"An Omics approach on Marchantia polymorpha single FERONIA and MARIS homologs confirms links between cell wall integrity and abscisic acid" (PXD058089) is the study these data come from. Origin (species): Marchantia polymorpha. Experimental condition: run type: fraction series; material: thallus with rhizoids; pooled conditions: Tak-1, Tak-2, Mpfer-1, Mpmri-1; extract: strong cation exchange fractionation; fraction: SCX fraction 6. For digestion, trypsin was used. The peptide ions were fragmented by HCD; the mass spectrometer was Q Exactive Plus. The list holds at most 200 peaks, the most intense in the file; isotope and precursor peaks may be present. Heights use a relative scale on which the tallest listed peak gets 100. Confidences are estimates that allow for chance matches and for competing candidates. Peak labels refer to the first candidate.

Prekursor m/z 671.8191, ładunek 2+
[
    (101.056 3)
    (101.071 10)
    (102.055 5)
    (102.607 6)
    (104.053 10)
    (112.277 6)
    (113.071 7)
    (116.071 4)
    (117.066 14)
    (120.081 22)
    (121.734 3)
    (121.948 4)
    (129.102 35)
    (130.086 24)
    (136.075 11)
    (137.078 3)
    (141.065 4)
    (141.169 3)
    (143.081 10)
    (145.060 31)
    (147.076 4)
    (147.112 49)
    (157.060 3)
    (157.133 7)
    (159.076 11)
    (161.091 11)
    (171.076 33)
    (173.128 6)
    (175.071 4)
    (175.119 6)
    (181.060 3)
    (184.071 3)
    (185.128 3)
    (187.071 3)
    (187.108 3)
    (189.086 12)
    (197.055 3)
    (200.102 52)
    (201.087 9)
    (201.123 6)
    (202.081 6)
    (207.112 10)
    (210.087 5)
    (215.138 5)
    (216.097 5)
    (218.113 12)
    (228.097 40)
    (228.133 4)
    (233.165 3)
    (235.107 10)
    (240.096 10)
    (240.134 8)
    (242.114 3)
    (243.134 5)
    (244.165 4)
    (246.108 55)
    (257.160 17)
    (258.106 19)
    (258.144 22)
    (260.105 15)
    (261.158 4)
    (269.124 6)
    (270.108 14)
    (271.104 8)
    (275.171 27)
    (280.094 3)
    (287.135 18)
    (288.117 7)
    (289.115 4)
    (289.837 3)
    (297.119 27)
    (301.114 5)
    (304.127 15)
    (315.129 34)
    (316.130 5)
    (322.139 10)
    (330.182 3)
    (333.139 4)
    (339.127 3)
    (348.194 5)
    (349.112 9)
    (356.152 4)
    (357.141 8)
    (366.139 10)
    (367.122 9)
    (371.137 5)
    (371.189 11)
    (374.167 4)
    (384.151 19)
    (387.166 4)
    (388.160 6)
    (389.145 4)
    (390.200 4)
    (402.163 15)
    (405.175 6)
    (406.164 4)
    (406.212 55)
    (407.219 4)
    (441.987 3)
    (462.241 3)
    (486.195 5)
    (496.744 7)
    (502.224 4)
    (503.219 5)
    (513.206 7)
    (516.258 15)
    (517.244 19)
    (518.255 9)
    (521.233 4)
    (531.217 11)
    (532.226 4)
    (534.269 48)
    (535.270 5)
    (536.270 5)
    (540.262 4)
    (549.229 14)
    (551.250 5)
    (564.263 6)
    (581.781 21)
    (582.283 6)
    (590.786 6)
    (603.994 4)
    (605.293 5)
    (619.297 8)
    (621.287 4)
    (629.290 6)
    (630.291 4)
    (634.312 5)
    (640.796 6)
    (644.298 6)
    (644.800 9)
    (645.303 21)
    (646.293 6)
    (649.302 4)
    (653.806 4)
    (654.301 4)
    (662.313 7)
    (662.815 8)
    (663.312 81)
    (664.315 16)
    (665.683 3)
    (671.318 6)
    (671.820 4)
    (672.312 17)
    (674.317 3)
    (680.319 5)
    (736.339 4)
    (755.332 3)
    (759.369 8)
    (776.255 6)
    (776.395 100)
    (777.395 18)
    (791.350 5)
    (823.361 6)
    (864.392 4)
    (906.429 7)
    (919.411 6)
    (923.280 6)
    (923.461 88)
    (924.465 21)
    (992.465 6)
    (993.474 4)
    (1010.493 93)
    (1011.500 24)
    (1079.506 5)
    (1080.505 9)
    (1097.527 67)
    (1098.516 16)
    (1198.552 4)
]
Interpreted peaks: 147.112 y1, 275.171 y2, 406.212 y3, 534.269 y4, 663.312 y5, 776.395 y6, 923.461 y7, 1010.493 y8, 1097.527 y9, 145.060 b2, 246.108 b3, 333.139 b4, 680.319 b7, 129.102 y1-H2O, 130.086 y1-NH3, 257.160 y2-H2O, 258.144 y2-NH3, 516.258 y4-H2O, 517.244 y4-NH3, 645.303 y5-H2O, 759.369 y6-NH3, 906.429 y7-NH3, 496.744 y8-H2O(2+), 1080.505 y9-NH3, 540.262 y9-H2O(2+), 590.786 y10-H2O(2+), 619.297 y11-H2O(2+), 228.097 b3-H2O, 315.129 b4-H2O, 402.163 b5-H2O, 549.229 b6-H2O, 662.313 b7-H2O, 791.350 b8-H2O, 919.411 b9-H2O, 117.066 a2, 218.113 a3, 662.815 precursor-H2O(2+), 671.820 precursor(2+), 141.065 int GT-H2O, 147.076 int SS-CO, 157.060 int SS-H2O, 159.076 int GT, 161.091 int TS-CO, 171.076 int TS-H2O, 175.071 int SS, 189.086 int TS, 207.112 int SF-CO, 215.138 int LE-CO, 233.165 int FL-CO, 235.107 int SF, 240.096 int EQ-H2O, 243.134 int LE, 258.106 int EQ, 260.105 int QM, 261.158 int FL, 304.127 int SSF-H2O, 322.139 int SSF, 330.182 int SFL-H2O, 348.194 int SFL, 371.189 int LEQ, 390.200 int FLE, 101.071 imm Q, 102.055 imm E, 104.053 imm M, 120.081 imm F, 316.130 b4-H2O 13C, 535.270 y4 13C, 664.315 y5 13C, 777.395 y6 13C, 924.465 y7 13C, 1011.500 y8 13C
First choice: SGTSSFLEQMQK
Confidence in the match: 99%
Molecular formula: C56H91N15O21S
Precursor mass error: +0.1 ppm
Source protein: Endoplasmin homolog (AXG93_4324s1130, A0A176VZX9)
Location: 178-189
Organism: Marchantia polymorpha
Observed mass: 1341.624 Da
Stretches of unproven order: S1-G2